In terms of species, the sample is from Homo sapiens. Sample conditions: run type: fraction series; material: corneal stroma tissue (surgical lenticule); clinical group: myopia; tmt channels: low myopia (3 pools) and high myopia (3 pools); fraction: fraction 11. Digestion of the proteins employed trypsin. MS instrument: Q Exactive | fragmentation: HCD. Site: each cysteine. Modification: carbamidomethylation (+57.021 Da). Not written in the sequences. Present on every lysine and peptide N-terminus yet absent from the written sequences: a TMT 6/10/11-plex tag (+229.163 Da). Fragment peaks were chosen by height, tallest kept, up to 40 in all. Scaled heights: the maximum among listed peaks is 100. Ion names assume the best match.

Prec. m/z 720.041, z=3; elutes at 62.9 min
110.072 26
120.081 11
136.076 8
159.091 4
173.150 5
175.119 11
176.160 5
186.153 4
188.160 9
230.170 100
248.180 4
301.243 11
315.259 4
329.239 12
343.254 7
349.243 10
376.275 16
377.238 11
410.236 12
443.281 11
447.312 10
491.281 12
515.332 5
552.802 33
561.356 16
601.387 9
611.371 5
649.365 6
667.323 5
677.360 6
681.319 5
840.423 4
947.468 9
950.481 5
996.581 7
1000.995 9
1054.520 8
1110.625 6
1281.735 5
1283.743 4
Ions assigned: 230.170: intact tag, 552.802: y8^2, 110.072: imm H, 376.275: y1, 561.356: y3, 491.281: b2, 120.081: imm F, 377.238: b1, 447.312: y2, 349.243: a1, 1054.520: b6, 136.076: imm Y, 677.360: b3, 649.365: a3, 159.091: imm W, 840.423: b4
Peptide call: FNWYVDGVEVHNAK + a sodium ion in place of a proton (+21.982 Da) (site open)
Chance of being right: 0.90
Alternative assignments: none in contention